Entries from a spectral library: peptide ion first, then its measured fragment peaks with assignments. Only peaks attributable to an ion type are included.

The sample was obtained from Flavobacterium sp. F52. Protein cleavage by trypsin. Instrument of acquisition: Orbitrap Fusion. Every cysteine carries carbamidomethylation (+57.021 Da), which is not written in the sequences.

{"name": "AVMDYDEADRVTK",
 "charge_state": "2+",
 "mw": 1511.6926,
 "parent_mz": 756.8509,
 "mz_array": [417.178, 467.239, 503.329, 548.762, 606.275, 618.355, 662.795, 671.796, 689.389, 721.337, 748.346, 800.417, 818.436, 933.457, 1096.519, 1211.548, 1212.555, 1342.592],
 "intensity_array": [13, 9, 18, 36, 23, 10, 9, 100, 32, 16, 14, 6, 29, 32, 24, 11, 14, 8],
 "ann": ["b4", "y8 2+", "y4", "y9 2+", "y10 2+", "y5", "y11-H2O 2+", "y11 2+", "y6", "y12 2+", "precursor-NH3 2+", "y7-H2O", "y7", "y8", "y9", "y10", "y10 iso1", "y11"]}
Confidence: 99%

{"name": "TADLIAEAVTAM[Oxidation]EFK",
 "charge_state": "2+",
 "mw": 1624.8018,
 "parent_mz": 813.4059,
 "mz_array": [288.120, 373.207, 383.190, 401.202, 486.289, 496.279, 514.286, 570.254, 585.318, 613.312, 641.291, 696.363, 714.353, 742.345, 777.406, 785.403, 841.406, 912.448, 1041.484, 1112.525, 1225.610],
 "intensity_array": [56, 29, 13, 100, 21, 21, 45, 23, 13, 18, 13, 13, 8, 42, 12, 21, 25, 38, 39, 54, 15],
 "ann": ["b3", "a4", "b4-H2O", "b4", "a5", "b5-H2O", "b5", "y4", "b6", "y11 2+", "y5", "b7-H2O", "b7", "y6", "y7-CH4SO", "b8", "y7", "y8", "y9", "y10", "y11"]}
Confidence: 99%

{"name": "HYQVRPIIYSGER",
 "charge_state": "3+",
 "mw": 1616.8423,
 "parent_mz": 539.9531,
 "mz_array": [273.136, 301.131, 342.684, 448.216, 533.947, 545.805, 595.336, 611.275, 659.364, 724.359, 740.895, 763.413, 934.491],
 "intensity_array": [8, 5, 5, 6, 5, 7, 8, 12, 60, 7, 100, 5, 11],
 "ann": ["a2", "b2", "b5 2+", "y4", "precursor-H2O 3+", "y9 2+", "y10 2+", "y5", "y11 2+", "y6", "y12 2+", "b6-H2O", "y8"]}
Confidence: 99%

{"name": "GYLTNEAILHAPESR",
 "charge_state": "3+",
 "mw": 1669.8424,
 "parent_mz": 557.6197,
 "mz_array": [221.091, 277.156, 345.141, 405.217, 461.758, 488.243, 551.947, 559.281, 561.803, 618.822, 669.342, 696.341, 725.884, 809.422],
 "intensity_array": [14, 10, 12, 13, 9, 23, 25, 12, 13, 40, 100, 18, 68, 16],
 "ann": ["b2", "internal-YL", "internal-TNE", "y7 2+", "y8 2+", "y4", "precursor-NH3 3+", "y5", "y10 2+", "y11 2+", "y12 2+", "y6", "y13 2+", "y7"]}
Confidence: 99%